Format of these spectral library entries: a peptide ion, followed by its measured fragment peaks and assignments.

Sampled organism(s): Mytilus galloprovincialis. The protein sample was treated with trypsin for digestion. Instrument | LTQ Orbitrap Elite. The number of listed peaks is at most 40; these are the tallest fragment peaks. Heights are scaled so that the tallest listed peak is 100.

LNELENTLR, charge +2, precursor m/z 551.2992
{102.054, 18.6} (imm(E)), {110.071, 39.6}, {126.128, 30.2}, {131.138, 25.8},
{136.076, 36.0}, {143.118, 66.4}, {175.119, 70.7} (y(1)), {183.113, 46.0},
{187.144, 20.9} (internal TL-28), {200.139, 21.6} (a(2)), {211.107, 40.1} (b(2)-17), {215.139, 27.7} (internal TL),
{216.098, 32.2} (internal NT), {226.082, 29.1} (internal NE-18), {228.134, 63.9} (b(2)), {230.170, 30.1},
{243.133, 22.5} (internal EL), {244.092, 24.6} (internal NE), {253.254, 34.1}, {255.248, 23.8},
{257.255, 22.9}, {259.261, 29.9}, {259.275, 31.5}, {271.177, 46.1} (y(2)-17),
{312.156, 25.1}, {340.150, 23.0} (b(3)-17), {357.175, 20.5} (b(3)), {503.295, 70.9} (y(4)),
{614.326, 24.7} (y(5)-18), {615.310, 19.6} (y(5)-17), {632.337, 89.9} (y(5)), {703.635, 20.4},
{745.421, 100.0} (y(6)), {856.458, 27.4} (y(7)-18), {874.461, 42.1} (y(7)), {917.899, 19.1},
{935.461, 19.5}, {988.503, 51.1} (y(8)), {1015.742, 19.6}, {1072.638, 18.8}
P(correct): 0.99

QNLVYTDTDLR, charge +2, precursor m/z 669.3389
{101.071, 12.5} (a(1)), {102.055, 8.1}, {110.071, 13.4}, {120.081, 8.4},
{128.134, 7.8}, {130.141, 8.3}, {136.076, 36.4} (imm(Y)), {158.092, 8.0} (y(1)-17),
{175.119, 42.0} (y(1)), {181.060, 24.2}, {197.104, 13.6}, {198.087, 28.0},
{199.108, 8.5}, {201.123, 10.1}, {217.082, 14.6} (internal TD), {225.098, 33.1} (b(2)-18),
{226.082, 24.2} (b(2)-17), {227.102, 7.5}, {230.170, 11.9}, {243.109, 36.0} (b(2)),
{253.255, 8.5}, {255.248, 11.3}, {257.255, 18.6}, {261.268, 10.6},
{271.176, 15.1} (y(2)-17), {288.203, 100.0} (y(2)), {294.145, 17.1}, {311.171, 8.2},
{338.182, 12.7} (b(3)-18), {339.165, 9.0} (b(3)-17), {356.193, 9.7} (b(3)), {376.275, 7.4},
{433.156, 8.9} (internal TDTD), {469.280, 8.4}, {504.278, 23.4} (y(4)), {619.303, 9.5} (y(5)),
{720.350, 20.3} (y(6)), {883.416, 42.1} (y(7)), {982.482, 21.0} (y(8)), {1095.568, 13.6} (y(9))
P(correct): 0.99

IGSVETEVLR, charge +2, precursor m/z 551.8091
{102.055, 9.3} (imm(E)), {141.102, 8.5}, {143.118, 14.7} (a(2)), {158.092, 10.4} (y(1)-17),
{159.112, 47.1} (internal SV-28), {171.113, 51.4} (b(2)), {175.119, 57.9} (y(1)), {185.164, 7.1},
{187.108, 9.4} (internal SV), {198.124, 11.9}, {201.123, 8.8} (internal VE-28), {203.103, 5.7} (internal ET-28),
{213.087, 11.3} (internal ET-18), {226.118, 14.8}, {229.118, 12.2} (internal VE), {231.097, 20.9} (internal ET),
{240.134, 22.2} (b(3)-18), {258.145, 17.7} (b(3)), {271.176, 22.3} (y(2)-17), {288.203, 13.7} (y(2)),
{311.208, 5.3}, {324.119, 4.7}, {330.165, 12.9} (internal VET), {342.129, 16.2} (internal ETE-18),
{360.140, 17.5} (internal ETE), {370.244, 7.3} (y(3)-17), {373.171, 5.7} (internal GSVE), {387.271, 22.6} (y(3)),
{459.209, 8.8} (internal VETE), {516.313, 15.2} (y(4)), {573.337, 5.1}, {585.251, 8.0},
{617.361, 62.9} (y(5)), {728.393, 20.6} (y(6)-18), {746.404, 79.2} (y(6)), {845.471, 20.7} (y(7)),
{932.505, 28.1} (y(8)), {945.496, 5.1}, {971.514, 17.7} (y(9)-18), {989.525, 100.0} (y(9))
P(correct): 0.99

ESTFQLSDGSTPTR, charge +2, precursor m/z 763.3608
{101.070, 12.6} (imm(Q)), {120.081, 88.0} (imm(F)), {129.102, 9.6}, {136.076, 10.6},
{165.102, 15.6}, {171.076, 27.1}, {171.113, 8.9} (internal TP-28), {175.119, 31.7} (y(1)),
{181.061, 33.4}, {189.086, 12.3} (a(2)), {197.129, 9.0}, {199.071, 31.6} (b(2)-18),
{199.108, 10.6} (internal TP), {216.134, 9.0}, {217.082, 10.9} (b(2)), {221.128, 38.1} (internal TF-28),
{249.123, 9.1} (internal TF), {251.247, 10.9}, {255.248, 9.1}, {257.255, 17.5},
{259.139, 15.6} (y(2)-17), {259.274, 23.2}, {264.097, 9.3}, {276.133, 24.4} (internal FQ),
{282.108, 20.2}, {300.119, 42.1} (b(3)-18), {356.192, 56.7} (y(3)-17), {373.219, 30.1} (y(3)),
{474.266, 9.5} (y(4)), {600.309, 9.7} (y(6)-18), {618.320, 100.0} (y(6)), {733.346, 23.7} (y(7)),
{820.378, 98.9} (y(8)), {889.437, 9.4}, {915.455, 9.5} (y(9)-18), {933.462, 70.9} (y(9)),
{1043.509, 11.4} (y(10)-18), {1044.498, 22.9} (y(10)-17), {1061.517, 41.0} (y(10)), {1208.584, 11.3} (y(11))
P(correct): 0.99

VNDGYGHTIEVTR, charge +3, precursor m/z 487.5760
{110.071, 87.5} (imm(H)), {126.128, 15.4}, {129.102, 12.2}, {131.138, 17.2},
{136.076, 76.6} (imm(Y)), {141.102, 8.7}, {167.093, 24.5} (internal GH-28), {169.097, 21.9},
{175.119, 56.1} (y(1)), {187.144, 13.1} (internal TI-28), {193.097, 12.9}, {195.087, 34.2} (internal GH),
{197.092, 9.5} (b(2)-17), {215.139, 11.3} (internal TI), {230.077, 34.3} (internal ND), {230.170, 14.2},
{239.114, 9.8} (internal HT), {253.254, 17.9}, {255.248, 11.6}, {255.261, 19.1},
{257.255, 20.3}, {259.140, 22.3} (y(2)-17), {259.262, 12.5}, {259.274, 25.8},
{276.166, 18.3} (y(2)), {287.098, 9.4} (internal NDG), {296.135, 12.0} (internal GHT), {315.177, 15.2},
{344.181, 9.6} (internal TIE), {375.235, 17.8} (y(3)), {376.275, 15.8}, {504.277, 25.7} (y(4)),
{504.333, 8.5}, {617.361, 43.6} (y(5)), {674.386, 8.8}, {700.399, 13.7} (y(6)-18),
{718.408, 100.0} (y(6)), {817.418, 10.8}, {855.466, 16.4} (y(7)), {912.488, 35.6} (y(8))
P(correct): 0.99

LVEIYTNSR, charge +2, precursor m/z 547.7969
{101.017, 7.3}, {102.055, 7.3} (imm(E)), {129.102, 15.0}, {136.076, 64.4} (imm(Y)),
{158.038, 18.7}, {158.093, 10.3} (y(1)-17), {175.119, 21.2} (y(1)), {185.165, 100.0} (a(2)),
{186.033, 89.2}, {197.129, 12.5}, {201.124, 8.9} (internal VE-28), {213.160, 35.2} (b(2)),
{215.139, 32.3} (internal EI-28), {229.119, 20.4} (internal VE), {230.170, 12.1}, {237.124, 6.8},
{243.135, 14.4} (internal EI), {245.124, 12.3} (y(2)-17), {251.248, 12.1}, {253.255, 15.1},
{255.261, 7.8}, {257.255, 14.5}, {259.262, 11.8}, {259.275, 8.3},
{281.114, 10.6}, {333.102, 30.5}, {342.141, 8.1}, {342.202, 7.8} (b(3)),
{359.168, 13.7} (y(3)-17), {376.194, 8.2} (y(3)), {376.276, 9.8}, {477.243, 20.2} (y(4)),
{523.295, 10.7}, {574.377, 14.9}, {623.339, 8.9}, {640.305, 53.6} (y(5)),
{753.390, 27.5} (y(6)), {864.422, 13.3} (y(7)-18), {882.432, 51.4} (y(7)), {981.500, 10.4} (y(8))
P(correct): 0.99